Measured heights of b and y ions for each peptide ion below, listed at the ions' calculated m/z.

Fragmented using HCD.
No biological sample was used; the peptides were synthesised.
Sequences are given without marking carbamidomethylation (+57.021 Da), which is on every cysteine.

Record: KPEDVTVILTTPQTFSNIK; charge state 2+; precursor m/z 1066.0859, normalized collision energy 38
'147.113': 18 (y_1+)
'226.155': 29 (b_2+)
'260.197': 22 (y_2+)
'355.198': 16 (b_3+)
'374.240': 16 (y_3+)
'461.272': 49 (y_4+)
'470.225': 35 (b_4+)
'569.293': 41 (b_5+)
'608.340': 28 (y_5+)
'670.341': 30 (b_6+)
'709.388': 39 (y_6+)
'769.409': 41 (b_7+)
'882.493': 49 (b_8+)
'934.499': 100 (y_8+)
'1035.547': 26 (y_9+)
'1136.595': 17 (y_10+)
'1249.679': 18 (y_11+)

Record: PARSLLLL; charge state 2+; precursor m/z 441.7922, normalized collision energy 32
'132.102': 36 (y_1+)
'245.186': 13 (y_2+)
'263.161': 19 (b_5++)
'319.703': 23 (b_6++)
'325.198': 4 (b_3+)
'376.245': 2 (b_7++)
'412.230': 4 (b_4+)
'525.314': 55 (b_5+)
'638.398': 100 (b_6+)
'751.482': 28 (b_7+)

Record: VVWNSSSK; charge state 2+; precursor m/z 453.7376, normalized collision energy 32
'147.113': 7 (y_1+)
'199.144': 21 (b_2+)
'234.145': 6 (y_2+)
'321.177': 6 (y_3+)
'354.669': 2 (y_6++)
'404.203': 1 (y_7++)
'408.209': 17 (y_4+)
'522.252': 25 (y_5+)
'708.331': 100 (y_6+)
'807.400': 18 (y_7+)

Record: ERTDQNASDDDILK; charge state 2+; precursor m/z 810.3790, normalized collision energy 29
'147.113': 37 (y_1+)
'260.197': 41 (y_2+)
'286.151': 3 (b_2+)
'373.281': 12 (y_3+)
'387.199': 2 (b_3+)
'408.186': 2 (b_7++)
'451.702': 2 (b_8++)
'488.308': 12 (y_4+)
'502.226': 21 (b_4+)
'509.215': 2 (b_9++)
'566.729': 2 (b_10++)
'603.335': 10 (y_5+)
'624.242': 15 (b_11++)
'630.284': 5 (b_5+)
'680.784': 2 (b_12++)
'718.362': 3 (y_6+)
'737.326': 1 (b_13++)
'744.327': 8 (b_6+)
'745.858': 10 (y_13++)
'805.394': 4 (y_7+)
'815.364': 15 (b_7+)
'876.431': 3 (y_8+)
'902.396': 5 (b_8+)
'990.474': 2 (y_9+)
'1017.423': 17 (b_9+)
'1118.532': 4 (y_10+)
'1132.450': 17 (b_10+)
'1233.559': 1 (y_11+)
'1247.477': 100 (b_11+)
'1334.607': 2 (y_12+)
'1360.561': 34 (b_12+)
'1473.645': 21 (b_13+)

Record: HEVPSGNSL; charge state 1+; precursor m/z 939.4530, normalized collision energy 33
'219.134': 3 (y_2+)
'267.109': 49 (b_2+)
'366.177': 41 (b_3+)
'477.230': 3 (y_5+)
'574.283': 100 (y_6+)
'607.283': 3 (b_6+)
'673.352': 23 (y_7+)
'721.326': 6 (b_7+)

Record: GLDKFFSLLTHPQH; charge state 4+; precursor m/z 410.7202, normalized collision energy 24
'156.077': 17 (y_1+)
'171.113': 13 (b_2+)
'259.627': 7 (y_4++)
'282.492': 1 (y_7+++)
'310.151': 9 (y_5++)
'311.503': 1 (y_8+++)
'366.693': 28 (y_6++)
'381.188': 29 (y_3+)
'414.235': 5 (b_4+)
'423.235': 18 (y_7++)
'452.247': 13 (y_11+++)
'452.915': 4 (b_12+++)
'466.751': 33 (y_8++)
'490.589': 100 (y_12+++)
'518.247': 7 (y_4+)
'528.284': 2 (y_13+++)
'540.285': 18 (y_9++)
'561.303': 11 (b_5+)
'613.819': 25 (y_10++)
'619.295': 17 (y_5+)
'708.372': 5 (b_6+)
'732.379': 11 (y_6+)
'795.404': 3 (b_7+)
'845.463': 2 (y_7+)
'932.495': 5 (y_8+)

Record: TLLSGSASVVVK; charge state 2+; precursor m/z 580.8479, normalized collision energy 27
'147.113': 3 (y_1+)
'215.139': 91 (b_2+)
'246.181': 3 (y_2+)
'328.223': 17 (b_3+)
'345.250': 5 (y_3+)
'415.255': 5 (b_4+)
'473.782': 13 (y_10++)
'530.324': 1 (y_11++)
'531.350': 4 (y_5+)
'602.387': 5 (y_6+)
'689.419': 8 (y_7+)
'746.441': 41 (y_8+)
'833.473': 100 (y_9+)
'946.557': 100 (y_10+)

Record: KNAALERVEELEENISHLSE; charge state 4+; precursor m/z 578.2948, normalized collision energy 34
'148.060': 37 (y_1+)
'235.092': 12 (y_2+)
'243.145': 5 (b_2+)
'314.182': 4 (b_3+)
'343.179': 4 (y_6++)
'348.177': 3 (y_3+)
'385.219': 5 (b_4+)
'392.227': 2 (b_7++)
'400.201': 2 (y_7++)
'441.761': 3 (b_8++)
'485.235': 12 (y_4+)
'498.303': 3 (b_5+)
'506.283': 20 (b_9++)
'570.804': 100 (b_10++)
'572.267': 50 (y_5+)
'627.346': 67 (b_6+)
'655.001': 3 (b_17+++)
'685.352': 12 (y_6+)
'691.867': 48 (b_12++)
'721.706': 3 (b_19+++)
'756.389': 28 (b_13++)
'764.362': 2 (y_13++)
'799.394': 12 (y_7+)
'813.410': 23 (b_14++)
'869.952': 2 (b_15++)
'882.516': 1 (b_8+)
'913.468': 3 (b_16++)
'928.437': 5 (y_8+)
'1011.558': 3 (b_9+)
'1140.601': 4 (b_10+)

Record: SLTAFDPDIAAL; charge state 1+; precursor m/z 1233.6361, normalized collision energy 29
'201.123': 14 (b_2+)
'203.139': 3 (y_2+)
'274.176': 3 (y_3+)
'302.171': 25 (b_3+)
'373.208': 26 (b_4+)
'387.260': 5 (y_4+)
'520.277': 16 (b_5+)
'599.340': 100 (y_6+)
'635.304': 41 (b_6+)
'714.367': 10 (y_7+)
'732.356': 5 (b_7+)
'847.383': 11 (b_8+)
'861.435': 2 (y_8+)
'932.472': 5 (y_9+)
'960.467': 31 (b_9+)
'1031.504': 19 (b_10+)
'1102.542': 9 (b_11+)

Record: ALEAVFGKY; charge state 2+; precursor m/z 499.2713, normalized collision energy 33
'182.081': 14 (y_1+)
'185.128': 100 (b_2+)
'257.637': 1 (y_4++)
'307.171': 2 (y_5++)
'310.176': 38 (y_2+)
'314.171': 37 (b_3+)
'367.198': 67 (y_3+)
'385.208': 23 (b_4+)
'484.277': 4 (b_5+)
'514.266': 91 (y_4+)
'613.334': 30 (y_5+)
'684.372': 50 (y_6+)
'813.414': 74 (y_7+)
'926.498': 4 (y_8+)

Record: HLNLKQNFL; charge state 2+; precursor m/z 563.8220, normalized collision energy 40
'132.102': 6 (y_1+)
'251.150': 100 (b_2+)
'279.170': 15 (y_2+)
'303.690': 1 (b_5++)
'365.193': 42 (b_3+)
'367.719': 7 (b_6++)
'424.741': 7 (b_7++)
'478.277': 53 (b_4+)
'498.275': 3 (b_8++)
'521.272': 1 (y_4+)
'606.372': 13 (b_5+)
'649.367': 9 (y_5+)
'734.431': 7 (b_6+)
'762.451': 2 (y_6+)
'848.474': 5 (b_7+)
'876.494': 3 (y_7+)
'989.578': 1 (y_8+)

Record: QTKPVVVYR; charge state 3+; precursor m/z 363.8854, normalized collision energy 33
'175.119': 55 (y_1+)
'219.129': 3 (y_3++)
'230.114': 1 (b_2+)
'268.663': 2 (y_4++)
'338.182': 56 (y_2+)
'358.208': 2 (b_3+)
'366.724': 2 (y_6++)
'437.251': 100 (y_3+)
'536.319': 52 (y_4+)
'554.330': 3 (b_5+)
'635.388': 9 (y_5+)
'732.440': 23 (y_6+)